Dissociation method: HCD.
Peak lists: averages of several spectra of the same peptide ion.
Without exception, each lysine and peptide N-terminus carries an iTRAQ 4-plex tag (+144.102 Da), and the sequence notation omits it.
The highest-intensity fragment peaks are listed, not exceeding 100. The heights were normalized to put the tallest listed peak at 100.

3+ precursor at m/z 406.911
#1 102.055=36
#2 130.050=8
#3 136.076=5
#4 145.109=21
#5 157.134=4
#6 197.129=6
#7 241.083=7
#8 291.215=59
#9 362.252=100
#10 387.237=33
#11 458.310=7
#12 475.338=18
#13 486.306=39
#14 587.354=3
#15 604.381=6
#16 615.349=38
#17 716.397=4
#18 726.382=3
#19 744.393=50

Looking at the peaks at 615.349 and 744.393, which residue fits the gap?
Taking the difference yields 129.044, in agreement with glutamate (E), residue mass 129.043.

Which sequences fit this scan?
1) LEVEELAK - 99%

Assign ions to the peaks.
[(102.06, "immonium E"), (145.11, "tag ion"), (291.22, "y1"), (362.25, "y2"), (387.24, "b2"), (458.31, "a3"), (475.34, "y3"), (486.31, "b3"), (587.35, "y4-NH3"), (604.38, "y4"), (615.35, "b4"), (716.40, "y5-NH3"), (726.38, "b5-H2O"), (744.39, "b5")]

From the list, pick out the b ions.
b2, b3, b4 and b5.